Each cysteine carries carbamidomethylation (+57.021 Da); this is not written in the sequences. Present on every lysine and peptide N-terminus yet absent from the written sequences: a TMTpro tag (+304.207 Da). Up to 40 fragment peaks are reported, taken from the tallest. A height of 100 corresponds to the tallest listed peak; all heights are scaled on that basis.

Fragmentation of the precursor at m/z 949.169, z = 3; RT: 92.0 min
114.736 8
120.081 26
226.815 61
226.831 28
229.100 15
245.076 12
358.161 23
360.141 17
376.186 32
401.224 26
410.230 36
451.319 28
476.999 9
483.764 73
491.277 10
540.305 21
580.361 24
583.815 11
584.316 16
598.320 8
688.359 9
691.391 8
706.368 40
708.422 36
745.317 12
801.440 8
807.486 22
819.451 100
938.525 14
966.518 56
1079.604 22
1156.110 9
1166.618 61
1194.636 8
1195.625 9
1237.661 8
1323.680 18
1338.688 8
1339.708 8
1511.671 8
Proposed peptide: ADGGTLFLDELATAPMMVQEK, probability 0.99
Formula: C113[13C]14H207N25[15N]4O39S2; Monoisotopic mass: 2844.4898 Da; Share of listed intensity explained: 67%; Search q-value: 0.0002; Neutral mass: 2844.485 Da
Peak assignments: 120.08 -> F immonium | 229.10 -> int. PM | 245.08 -> int. DE | 358.16 -> int. LDE | 360.14 -> int. PMM | 376.19 -> int. FLD | 451.32 -> y1 | 491.28 -> b2 | 580.36 -> y2 | 583.82 -> y7++ | 584.32 -> y7++ isotope | 688.36 -> b5-H2O | 691.39 -> y3-NH3 | 706.37 -> b5 | 708.42 -> y3 | 801.44 -> b6-H2O | 807.49 -> y4 | 819.45 -> b6 | 938.53 -> y5 | 966.52 -> b7 | 1079.60 -> b8 | 1166.62 -> y7 | 1194.64 -> b9 | 1237.66 -> y8 | 1323.68 -> b10 | 1338.69 -> y9

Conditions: Peptides were generated by digestion with trypsin. MS used: Orbitrap Fusion Lumos.